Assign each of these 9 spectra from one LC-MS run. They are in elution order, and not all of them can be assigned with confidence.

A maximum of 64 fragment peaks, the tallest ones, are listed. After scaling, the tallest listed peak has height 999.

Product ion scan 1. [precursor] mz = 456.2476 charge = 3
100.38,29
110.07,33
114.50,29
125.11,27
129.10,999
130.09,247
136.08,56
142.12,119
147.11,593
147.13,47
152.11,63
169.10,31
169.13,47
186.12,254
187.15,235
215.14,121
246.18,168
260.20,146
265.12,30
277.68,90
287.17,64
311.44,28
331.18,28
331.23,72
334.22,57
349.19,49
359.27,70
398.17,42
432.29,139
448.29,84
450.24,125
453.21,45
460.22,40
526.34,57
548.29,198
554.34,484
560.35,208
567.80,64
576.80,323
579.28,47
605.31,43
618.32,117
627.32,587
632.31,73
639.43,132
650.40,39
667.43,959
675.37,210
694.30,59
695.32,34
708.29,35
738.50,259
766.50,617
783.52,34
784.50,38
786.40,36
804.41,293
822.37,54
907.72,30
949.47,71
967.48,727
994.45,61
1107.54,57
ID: LTGKYEDGATALK 99%
PTMs: none | Formula: C60H99N15O21 | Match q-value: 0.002 | Stretches of unproven order: G8-A9
Ions assigned:
129.10  y1-H2O
130.09  y1-NH3
136.08  Imm-Y
147.11  y1
186.12  int GK
187.15  a2
215.14  b2
260.20  y2
287.17  int TGK
331.23  y3
349.19  int GKY
432.29  y4
450.24  p-H2O(3+)
548.29  y10(2+)
560.35  y6
567.80  y11-H2O(2+)
576.80  y11(2+)
618.32  y12-H2O(2+)
627.32  y12(2+)
675.37  y7
786.40  y8-H2O
804.41  y8
949.47  y9-H2O
967.48  y9
1107.54  b11

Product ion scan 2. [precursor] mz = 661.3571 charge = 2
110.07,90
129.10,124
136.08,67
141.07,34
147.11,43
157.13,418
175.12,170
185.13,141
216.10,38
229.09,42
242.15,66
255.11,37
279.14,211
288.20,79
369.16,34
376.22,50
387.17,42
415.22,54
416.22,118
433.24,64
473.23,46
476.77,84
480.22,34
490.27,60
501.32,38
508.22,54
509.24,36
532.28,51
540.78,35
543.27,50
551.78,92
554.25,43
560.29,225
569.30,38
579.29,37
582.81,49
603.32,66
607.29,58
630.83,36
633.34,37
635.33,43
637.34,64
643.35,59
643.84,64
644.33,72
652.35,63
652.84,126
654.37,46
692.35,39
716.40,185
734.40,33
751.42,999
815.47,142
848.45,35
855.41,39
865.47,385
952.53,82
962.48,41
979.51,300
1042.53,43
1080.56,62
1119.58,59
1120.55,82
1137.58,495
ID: AIGTNNPH[+15.9949]NVLR 75%
Ions assigned:
110.07  Imm-H
157.13  a2
175.12  y1
185.13  b2
216.10  int TN
229.09  int NN
242.15  b3
288.20  y2
376.22  y6(2+)
387.17  int GTNN
433.24  y7(2+)
501.32  y4
509.24  b10-NH3(2+)
540.78  y9(2+)
560.29  y10-H2O(2+)
569.30  y10(2+)
637.34  y5-NH3
652.35  p-H2O(2+)
652.84  p-NH3(2+)
654.37  y5
734.40  y6-NH3
751.42  y6
848.45  y7-NH3
865.47  y7
962.48  y8-NH3
979.51  y8
1080.56  y9
1119.58  y10-H2O
1120.55  y10-NH3
1137.58  y10

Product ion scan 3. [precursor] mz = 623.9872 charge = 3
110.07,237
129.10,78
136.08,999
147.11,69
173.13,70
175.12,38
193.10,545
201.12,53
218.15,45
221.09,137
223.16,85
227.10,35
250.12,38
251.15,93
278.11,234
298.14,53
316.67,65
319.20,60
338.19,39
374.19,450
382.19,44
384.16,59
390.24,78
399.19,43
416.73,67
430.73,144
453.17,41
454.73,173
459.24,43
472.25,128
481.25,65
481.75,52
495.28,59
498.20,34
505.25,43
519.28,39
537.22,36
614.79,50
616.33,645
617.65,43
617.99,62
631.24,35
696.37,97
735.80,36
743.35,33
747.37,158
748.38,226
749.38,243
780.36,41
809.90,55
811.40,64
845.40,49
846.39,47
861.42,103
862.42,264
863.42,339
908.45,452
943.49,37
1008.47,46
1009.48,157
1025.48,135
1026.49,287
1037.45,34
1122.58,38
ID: HLMLHDLTPDTYREK selected as M+1 99%
PTMs: none | Formula: C82H129N23O25S | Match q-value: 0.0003 | Stretches of unproven order: H1-L2, T11-E14
Ions assigned:
110.07  Imm-H
129.10  y1-H2O
136.08  Imm-Y
147.11  y1
223.16  a2
251.15  b2
316.67  b5(2+)
374.19  b6(2+)
382.19  b3
430.73  b7(2+)
454.73  y7(2+)
472.25  b8-H2O(2+)
481.25  b8(2+)
495.28  b4
617.65  p-H2O(3+)
617.99  p-H2O(3+) M+1
696.37  y5
809.90  y13(2+)
811.40  y6
908.45  y7
943.49  b8-H2O
1122.58  y9

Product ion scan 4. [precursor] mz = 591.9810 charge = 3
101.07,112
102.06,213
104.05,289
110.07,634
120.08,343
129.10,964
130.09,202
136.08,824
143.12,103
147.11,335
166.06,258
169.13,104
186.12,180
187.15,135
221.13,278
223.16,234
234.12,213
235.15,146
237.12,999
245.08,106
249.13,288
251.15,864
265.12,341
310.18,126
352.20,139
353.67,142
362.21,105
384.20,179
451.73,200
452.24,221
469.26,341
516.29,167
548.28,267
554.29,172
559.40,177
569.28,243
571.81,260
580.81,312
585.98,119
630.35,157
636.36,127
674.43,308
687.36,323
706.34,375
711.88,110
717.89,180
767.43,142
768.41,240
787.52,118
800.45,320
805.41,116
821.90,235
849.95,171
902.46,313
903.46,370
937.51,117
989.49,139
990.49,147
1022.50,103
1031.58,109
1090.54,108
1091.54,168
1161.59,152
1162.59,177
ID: LHTFLATSPVHMQYK selected as M+1 99%
PTMs: none | Formula: C82H125N21O21S | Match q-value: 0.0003 | Stretches of unproven order: L1-H2, F4-L5, M12-Q13
Ions assigned:
101.07  Imm-Q
104.05  Imm-M
110.07  Imm-H
120.08  Imm-F
129.10  y1-H2O
130.09  y1-NH3
136.08  Imm-Y
147.11  y1
223.16  a2
251.15  b2
310.18  y2
352.20  b3
353.67  y5(2+)
362.21  int TFL
451.73  y7(2+)
452.24  y7(2+) M+1
569.28  y4
706.34  y5
805.41  y6
821.90  y14-NH3(2+)
902.46  y7
903.46  y7 M+1
989.49  y8
990.49  y8 M+1
1090.54  y9
1091.54  y9 M+1
1161.59  y10
1162.59  y10 M+1

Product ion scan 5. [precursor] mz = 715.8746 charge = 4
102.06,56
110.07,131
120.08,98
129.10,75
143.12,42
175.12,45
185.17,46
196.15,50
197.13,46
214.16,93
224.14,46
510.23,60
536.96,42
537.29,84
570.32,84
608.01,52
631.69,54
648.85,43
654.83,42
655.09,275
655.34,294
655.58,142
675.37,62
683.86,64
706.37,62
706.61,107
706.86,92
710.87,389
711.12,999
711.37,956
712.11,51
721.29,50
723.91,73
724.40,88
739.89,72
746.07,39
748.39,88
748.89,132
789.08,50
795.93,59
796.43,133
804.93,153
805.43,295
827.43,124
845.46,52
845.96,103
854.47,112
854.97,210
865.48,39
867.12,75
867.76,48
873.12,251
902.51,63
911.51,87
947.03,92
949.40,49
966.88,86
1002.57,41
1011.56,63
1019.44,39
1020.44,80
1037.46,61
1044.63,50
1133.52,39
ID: QIHDEDVEALVLEEVYRIPDRYR selected as M+3 90%
PTMs: none | Formula: C126H197N35O41 | Stretches of unproven order: Q1-I2, H3-A9, E14-I18, P19-Y22
Ions assigned:
102.06  Imm-E
110.07  Imm-H
175.12  y1
214.16  a2
224.14  b2-H2O
510.23  b9-H2O(2+)
536.96  y12(3+)
537.29  y12(3+) M+1
654.83  y21(4+)
655.09  y21(4+) M+1
655.34  y21(4+) M+2
655.58  y21(4+) M+3
683.86  y10(2+)
706.37  y5
721.29  b6-NH3
748.39  y11(2+)
748.89  y11(2+) M+1
795.93  y12-H2O(2+)
796.43  y12-H2O(2+) M+1
804.93  y12(2+)
805.43  y12(2+) M+1
845.46  y13-H2O(2+)
845.96  y13-NH3(2+)
854.47  y13(2+)
854.97  y13(2+) M+1
949.40  b8-NH3
1019.44  b9-H2O
1020.44  b9-NH3
1037.46  b9
1133.52  b10-NH3

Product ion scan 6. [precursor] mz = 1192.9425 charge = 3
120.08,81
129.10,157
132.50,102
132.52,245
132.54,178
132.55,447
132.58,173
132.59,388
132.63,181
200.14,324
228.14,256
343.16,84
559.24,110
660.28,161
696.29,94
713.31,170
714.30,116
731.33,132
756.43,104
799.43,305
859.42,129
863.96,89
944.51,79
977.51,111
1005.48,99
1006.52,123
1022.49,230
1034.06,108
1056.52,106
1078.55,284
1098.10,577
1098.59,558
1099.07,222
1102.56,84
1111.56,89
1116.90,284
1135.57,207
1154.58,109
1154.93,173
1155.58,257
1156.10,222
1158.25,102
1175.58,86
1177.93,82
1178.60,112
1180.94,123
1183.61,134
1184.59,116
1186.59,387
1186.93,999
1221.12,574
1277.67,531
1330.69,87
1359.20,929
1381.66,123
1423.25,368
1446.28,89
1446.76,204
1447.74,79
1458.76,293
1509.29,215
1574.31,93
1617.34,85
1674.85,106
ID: NLDSETAKYIMDQLNLESGPAPFRELGNISPR selected as M+1 90%
PTMs: none | Formula: C155H247N43O52S | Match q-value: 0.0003 | Stretches of unproven order: N1-L2, S4-E5, N15-L16, S18-E25, L26-R32
Ions assigned:
120.08  Imm-F
200.14  a2
228.14  b2
343.16  b3
559.24  b5
660.28  b6
713.31  b7-H2O
714.30  b7-NH3
731.33  b7
756.43  y7
799.43  y15(2+)
859.42  b8
863.96  y16(2+)
977.51  y18(2+)
1005.48  b9-NH3
1022.49  b9
1034.06  y19(2+)
1078.55  y29(3+)
1098.10  y20(2+)
1116.90  y30(3+)
1135.57  b10
1155.58  y21(2+)
1186.59  p-H2O(3+)
1186.93  p-NH3(3+)
1221.12  y22(2+)
1277.67  y23(2+)
1359.20  y24(2+)
1381.66  b12
1423.25  y25(2+)
1458.76  y26(2+)
1509.29  y27(2+)
1617.34  y29(2+)
1674.85  y30(2+)

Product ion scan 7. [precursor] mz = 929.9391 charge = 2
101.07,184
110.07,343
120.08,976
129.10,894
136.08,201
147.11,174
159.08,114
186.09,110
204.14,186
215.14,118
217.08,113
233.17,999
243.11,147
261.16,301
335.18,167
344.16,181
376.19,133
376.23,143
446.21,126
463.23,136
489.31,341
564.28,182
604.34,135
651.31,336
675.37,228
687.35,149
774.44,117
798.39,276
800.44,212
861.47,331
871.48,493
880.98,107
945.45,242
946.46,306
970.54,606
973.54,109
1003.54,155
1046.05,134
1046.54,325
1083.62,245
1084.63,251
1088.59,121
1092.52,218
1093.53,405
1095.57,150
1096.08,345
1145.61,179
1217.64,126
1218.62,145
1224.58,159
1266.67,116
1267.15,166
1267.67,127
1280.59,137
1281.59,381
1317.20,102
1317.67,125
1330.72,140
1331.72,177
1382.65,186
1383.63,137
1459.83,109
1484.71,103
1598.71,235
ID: FIDTTGMFFFSTQMGK selected as M+1 99%
PTMs: none | Formula: C86H124N18O24S2 | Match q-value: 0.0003 | Stretches of unproven order: F1-I2, G6-M7
Ions assigned:
101.07  Imm-Q
120.08  Imm-F
129.10  y1-H2O
147.11  y1
204.14  y2
233.17  a2
261.16  b2
335.18  y3
376.19  b3
446.21  y4-NH3
463.23  y4
564.28  y5
651.31  y6
798.39  y7
945.45  y8
946.46  y8 M+1
1092.52  y9
1093.53  y9 M+1
1280.59  y11
1281.59  y11 M+1

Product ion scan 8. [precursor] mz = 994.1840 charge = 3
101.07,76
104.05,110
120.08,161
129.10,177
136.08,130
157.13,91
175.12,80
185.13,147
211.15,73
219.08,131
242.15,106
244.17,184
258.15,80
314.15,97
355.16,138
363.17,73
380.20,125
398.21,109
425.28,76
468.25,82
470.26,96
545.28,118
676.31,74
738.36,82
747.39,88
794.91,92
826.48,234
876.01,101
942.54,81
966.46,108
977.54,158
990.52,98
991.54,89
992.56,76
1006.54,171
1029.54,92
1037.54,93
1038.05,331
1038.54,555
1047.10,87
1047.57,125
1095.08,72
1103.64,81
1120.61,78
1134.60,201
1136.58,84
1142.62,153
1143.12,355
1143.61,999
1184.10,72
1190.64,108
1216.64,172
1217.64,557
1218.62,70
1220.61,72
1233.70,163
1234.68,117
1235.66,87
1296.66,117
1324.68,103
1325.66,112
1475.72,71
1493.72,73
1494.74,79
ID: MSIGSAFPLPEQLLMEVSGKDMLTGTPK selected as M+3 75%; else MSIGSAFPLPEQ[+0.9840]LLMEVSGKDMLTGTPK selected as M+2 15%
Ions assigned (best match):
101.07  Imm-Q
104.05  Imm-M
120.08  Imm-F
129.10  y1-H2O
219.08  b2
244.17  y2
258.15  int SIG
314.15  b3-H2O
355.16  int PEQ
363.17  int GSAF
468.25  int LPEQ
676.31  b7-H2O
738.36  y14-H2O(2+)
747.39  y14(2+)
794.91  y15-H2O(2+)
990.52  y9
1029.54  y10-H2O
1037.54  y19(2+)
1038.05  y19(2+) M+1
1047.57  y10
1134.60  y11
1142.62  y21(2+)
1143.12  y21(2+) M+1
1216.64  y12-NH3
1217.64  y12-NH3 M+1
1475.72  y14-H2O
1493.72  y14
1494.74  y14 M+1

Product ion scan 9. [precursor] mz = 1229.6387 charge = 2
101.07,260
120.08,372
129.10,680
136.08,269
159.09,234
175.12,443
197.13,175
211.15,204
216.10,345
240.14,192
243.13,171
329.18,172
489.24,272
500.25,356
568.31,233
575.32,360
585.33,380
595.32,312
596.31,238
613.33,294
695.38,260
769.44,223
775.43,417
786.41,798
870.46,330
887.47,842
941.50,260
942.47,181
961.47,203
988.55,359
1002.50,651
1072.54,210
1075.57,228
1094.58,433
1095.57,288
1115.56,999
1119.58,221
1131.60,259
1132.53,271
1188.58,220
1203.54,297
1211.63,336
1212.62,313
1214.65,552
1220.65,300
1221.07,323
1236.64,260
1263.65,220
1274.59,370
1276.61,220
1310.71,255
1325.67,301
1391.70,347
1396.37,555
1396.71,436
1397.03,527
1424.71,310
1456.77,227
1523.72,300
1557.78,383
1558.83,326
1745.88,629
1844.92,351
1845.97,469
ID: NTLNGIVGMTELVLDTPLSGEQR selected as M+1 99%
PTMs: none | Formula: C104H177N29O37S | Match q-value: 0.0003 | Stretches of unproven order: N1-T2, N4-G5, G8-T10, E11-L12, P17-S19, G20-Q22
Ions assigned:
101.07  Imm-Q
175.12  y1
216.10  b2
329.18  b3
489.24  y4
500.25  b5
585.33  a6
595.32  b6-H2O
596.31  b6-NH3
613.33  b6
695.38  b7-NH3
786.41  y7
887.47  y8
1002.50  y9
1115.56  y10
1214.65  y11
1310.71  y12-NH3
1325.67  b13-NH3
1456.77  y13
1745.88  y16
1844.92  y17

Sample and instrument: The study's record names Nitratidesulfovibrio vulgaris str. Hildenborough and Methanococcus maripaludis S2. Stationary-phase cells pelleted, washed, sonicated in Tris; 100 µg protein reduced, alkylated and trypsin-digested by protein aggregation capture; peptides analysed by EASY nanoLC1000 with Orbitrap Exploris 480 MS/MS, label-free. Conditions of this sample: material: whole cells; medium: CCMA medium, anaerobic, 37 °C; time: stationary phase. The peptides come from proteins digested with trypsin. Spectra from Orbitrap Exploris 480, fragmentation method HCD.